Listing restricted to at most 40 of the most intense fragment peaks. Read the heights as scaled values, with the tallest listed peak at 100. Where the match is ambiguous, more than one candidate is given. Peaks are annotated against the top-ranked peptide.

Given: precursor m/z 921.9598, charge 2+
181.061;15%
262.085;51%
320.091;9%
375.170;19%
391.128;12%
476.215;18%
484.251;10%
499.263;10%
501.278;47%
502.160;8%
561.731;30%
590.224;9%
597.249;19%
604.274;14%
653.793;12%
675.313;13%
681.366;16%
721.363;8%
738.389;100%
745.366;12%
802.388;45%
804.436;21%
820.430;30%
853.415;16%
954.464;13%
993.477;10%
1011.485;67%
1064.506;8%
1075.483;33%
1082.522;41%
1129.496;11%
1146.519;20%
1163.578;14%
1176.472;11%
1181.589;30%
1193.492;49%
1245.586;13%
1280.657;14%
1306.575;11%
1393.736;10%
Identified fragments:
y7 820.430
Leading candidate: NGYANNYLIP(ox)QGYAIR, doubtful
Neutral mass: 1841.905 Da

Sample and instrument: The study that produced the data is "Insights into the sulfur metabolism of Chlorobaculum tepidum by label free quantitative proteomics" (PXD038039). The origin of the sample is Chlorobaculum tepidum TLS. Proteolytic enzyme: trypsin. Fragmentation used: HCD.